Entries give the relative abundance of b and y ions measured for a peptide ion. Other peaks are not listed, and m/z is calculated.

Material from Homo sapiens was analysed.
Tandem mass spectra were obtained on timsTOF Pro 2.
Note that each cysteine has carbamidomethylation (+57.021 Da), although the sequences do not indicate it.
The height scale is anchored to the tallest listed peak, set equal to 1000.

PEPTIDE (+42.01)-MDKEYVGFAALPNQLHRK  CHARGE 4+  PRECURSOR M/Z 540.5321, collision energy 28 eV
> 440.2728 542 = y3
> 446.7592 564 = y7²⁺
> 503.3012 468 = y8²⁺
> 538.8198 792 = y9²⁺
> 546.2228 745 = b4
> 553.3569 526 = y4
> 574.3384 739 = y10²⁺
> 647.8726 755 = y11²⁺
> 676.3833 612 = y12²⁺
> 681.4155 378 = y5
> 709.2861 958 = b5
> 795.4584 590 = y6
> 807.4492 309 = y14²⁺
> 808.3546 48 = b6
> 865.3760 48 = b7
> 892.5112 1000 = y7
> 1005.5952 207 = y8
> 1012.4445 420 = b8

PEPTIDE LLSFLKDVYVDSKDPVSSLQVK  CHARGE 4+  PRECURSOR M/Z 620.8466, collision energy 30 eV
> 227.1754 875 = b2
> 244.1656 688 = y4²⁺
> 461.2758 766 = b4
> 486.7717 508 = y9²⁺
> 487.3239 508 = y4
> 540.3104 906 = b9²⁺
> 574.3559 750 = y5
> 574.3599 367 = b5
> 589.8446 836 = b10²⁺
> 594.3351 945 = y11²⁺
> 651.8486 984 = y12²⁺
> 661.3879 773 = y6
> 701.3828 703 = y13²⁺
> 760.4564 656 = y7
> 782.9145 609 = y14²⁺
> 812.4351 484 = b14²⁺
> 817.4818 469 = b7
> 857.5091 898 = y8
> 889.9622 906 = y16²⁺
> 916.5502 1000 = b8
> 972.5360 656 = y9
> 1079.6135 539 = b9
> 1187.6631 164 = y11
> 1293.7089 547 = b11
> 1302.6899 141 = y12

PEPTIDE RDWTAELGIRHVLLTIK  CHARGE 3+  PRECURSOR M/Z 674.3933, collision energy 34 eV
> 361.2445 817 = y3
> 412.2737 950 = y7²⁺
> 474.3286 509 = y4
> 587.4127 490 = y5
> 599.8200 635 = b10²⁺
> 631.9190 598 = y11²⁺
> 668.3495 686 = b11²⁺
> 686.4811 245 = y6
> 717.8837 623 = b12²⁺
> 759.3420 1000 = b6
> 774.4257 591 = b13²⁺
> 830.9677 673 = b14²⁺
> 881.4916 579 = b15²⁺
> 929.4476 440 = b8
> 938.0336 428 = b16²⁺
> 1042.5316 403 = b9
> 1149.7466 289 = y10

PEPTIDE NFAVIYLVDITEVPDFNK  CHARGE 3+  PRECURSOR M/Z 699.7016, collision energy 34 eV
> 333.1557 1000 = b3
> 408.2242 164 = y3
> 432.2242 604 = b4
> 523.2511 750 = y4
> 545.3082 724 = b5
> 620.3038 715 = y5
> 719.3723 517 = y6
> 821.4556 483 = b7
> 848.4149 828 = y7
> 920.5240 448 = b8
> 949.4625 509 = y8
> 1177.5735 569 = y10
> 1276.6420 379 = y11

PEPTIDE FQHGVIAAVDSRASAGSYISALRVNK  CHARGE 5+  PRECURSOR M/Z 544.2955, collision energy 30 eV
> 360.2242 210 = y3
> 377.2057 255 = b7²⁺
> 413.1932 288 = b3
> 450.7849 420 = y8²⁺
> 470.2146 36 = b4
> 516.3253 444 = y4
> 519.7720 306 = b10²⁺
> 532.3166 282 = y9²⁺
> 569.2831 940 = b5
> 575.8326 300 = y10²⁺
> 629.4093 637 = y5
> 641.3386 427 = b12²⁺
> 682.3671 462 = b6
> 683.3779 174 = y13²⁺
> 700.4464 378 = y6
> 718.8964 258 = y14²⁺
> 720.3731 366 = b14²⁺
> 753.4042 324 = b7
> 787.4785 1000 = y7
> 824.4413 553 = b8
> 827.9185 219 = b17²⁺
> 840.4630 318 = y16²⁺
> 897.9765 339 = y17²⁺
> 900.5625 324 = y8
> 947.5107 237 = y18²⁺
> 1009.5081 201 = b20²⁺
> 1063.6259 177 = y9
> 1150.6578 159 = y10

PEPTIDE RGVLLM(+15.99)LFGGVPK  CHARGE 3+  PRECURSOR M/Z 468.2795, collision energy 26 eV
> 244.1656 602 = y2
> 313.1983 417 = b3
> 343.2340 245 = y3
> 343.7045 435 = b6²⁺
> 400.2554 324 = y4
> 426.2823 773 = b4
> 432.7360 639 = y8²⁺
> 457.2769 556 = y5
> 539.3664 879 = b5
> 604.3453 907 = y6
> 686.4018 1000 = b6
> 717.4294 236 = y7
> 799.4858 449 = b7
> 864.4648 278 = y8
> 977.5488 190 = y9
> 1060.5972 120 = b10

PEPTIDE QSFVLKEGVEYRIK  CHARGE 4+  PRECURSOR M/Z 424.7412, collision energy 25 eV
> 290.1843 440 = y4²⁺
> 354.7056 864 = y5²⁺
> 363.1663 534 = b3
> 404.2398 613 = y6²⁺
> 432.7505 623 = y7²⁺
> 497.2718 890 = y8²⁺
> 561.3193 1000 = y9²⁺
> 575.3188 791 = b5
> 579.3613 1000 = y4
> 617.8613 702 = y10²⁺
> 667.3956 660 = y11²⁺
> 708.4039 738 = y5
> 807.4723 435 = y6
> 864.4938 906 = y7
> 889.4778 529 = b8
> 993.5364 686 = y8
> 1121.6313 330 = y9

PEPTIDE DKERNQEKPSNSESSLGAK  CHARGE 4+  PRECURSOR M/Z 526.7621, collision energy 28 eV
> 388.2554 510 = y4
> 450.7121 928 = b7²⁺
> 475.2875 647 = y5
> 562.3195 471 = y6
> 606.8020 836 = b10²⁺
> 643.3158 582 = b5
> 663.8235 765 = b11²⁺
> 691.3621 320 = y7
> 707.3395 1000 = b12²⁺
> 778.3941 863 = y8
> 979.4641 196 = b18²⁺

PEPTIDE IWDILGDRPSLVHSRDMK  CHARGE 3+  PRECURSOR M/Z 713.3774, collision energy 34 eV
> 278.1533 443 = y2
> 300.1707 518 = b2
> 415.1976 408 = b3
> 528.2817 60 = b4
> 633.8457 492 = b11²⁺
> 636.3134 338 = y5
> 641.3657 289 = b5
> 663.3589 652 = y11²⁺
> 698.3872 104 = b6
> 749.3832 691 = y13²⁺
> 751.9094 518 = b13²⁺
> 773.3723 478 = y6
> 805.9252 1000 = y14²⁺
> 862.4672 239 = y15²⁺
> 919.9807 955 = y16²⁺
> 930.9894 682 = b16²⁺
> 1013.0204 164 = y17²⁺
> 1153.6000 274 = b10
> 1169.6095 204 = y10

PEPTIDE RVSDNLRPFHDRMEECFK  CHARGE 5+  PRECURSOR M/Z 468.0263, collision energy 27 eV
> 343.2088 288 = b3
> 454.2119 768 = y3
> 458.2358 976 = b4
> 469.7620 832 = b8²⁺
> 543.2961 824 = b9²⁺
> 557.7365 784 = y8²⁺
> 572.2787 640 = b5
> 583.2545 72 = y4
> 611.8256 1000 = b10²⁺
> 626.2659 816 = y9²⁺
> 712.2971 712 = y5
> 748.3265 968 = y11²⁺
> 841.4639 488 = b7
> 1114.4656 560 = y8

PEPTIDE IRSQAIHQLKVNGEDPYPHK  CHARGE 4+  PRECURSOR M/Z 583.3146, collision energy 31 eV
> 284.1717 391 = y2
> 321.1739 597 = y5²⁺
> 381.2245 457 = y3
> 403.7352 640 = b7²⁺
> 443.2087 461 = y7²⁺
> 467.7645 380 = b8²⁺
> 471.7194 438 = y8²⁺
> 524.3065 516 = b9²⁺
> 528.7409 434 = y9²⁺
> 544.2878 542 = y4
> 556.3202 1000 = b5
> 588.3540 461 = b10²⁺
> 637.8882 372 = b11²⁺
> 641.3406 674 = y5
> 669.4042 167 = b6
> 723.4204 279 = b13²⁺
> 756.3675 318 = y6
> 806.4631 333 = b7
> 831.4233 186 = y14²⁺
> 885.4101 391 = y7
> 923.4839 163 = y16²⁺
> 942.4316 240 = y8

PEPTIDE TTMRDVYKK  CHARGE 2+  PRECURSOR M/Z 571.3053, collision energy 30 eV
> 275.2078 879 = y2
> 438.2711 983 = y3
> 537.3395 509 = y4
> 704.3396 319 = b6
> 808.4676 379 = y6
> 867.4029 819 = b7
> 995.4979 1000 = b8

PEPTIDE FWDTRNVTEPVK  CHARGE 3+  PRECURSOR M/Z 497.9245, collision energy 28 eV
> 334.1550 390 = b2
> 343.2340 704 = y3
> 449.1819 380 = b3
> 460.2247 225 = b7²⁺
> 471.7720 657 = y8²⁺
> 472.2766 479 = y4
> 522.2958 695 = y9²⁺
> 573.3243 103 = y5
> 579.8093 1000 = y10²⁺
> 623.7962 366 = b10²⁺
> 672.8489 991 = y11²⁺
> 673.3304 286 = b11²⁺
> 786.4356 188 = y7
> 1158.6113 324 = y10

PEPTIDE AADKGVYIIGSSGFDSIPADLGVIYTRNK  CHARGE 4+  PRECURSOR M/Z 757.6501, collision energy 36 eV
> 386.2034 627 = b4
> 417.2568 385 = y3
> 542.2933 453 = b6
> 581.8088 733 = b12²⁺
> 673.8750 1000 = y12²⁺
> 681.3679 621 = y5
> 705.3566 745 = b7
> 730.4170 808 = y13²⁺
> 794.4519 255 = y6
> 818.4407 702 = b8
> 904.9807 689 = y16²⁺
> 931.5247 236 = b9
> 933.4915 453 = y17²⁺
> 950.5418 286 = y8
> 988.5462 385 = b10
> 1049.0342 919 = y20²⁺
> 1063.6259 646 = y9
> 1068.0364 938 = b22²⁺
> 1346.7427 286 = y12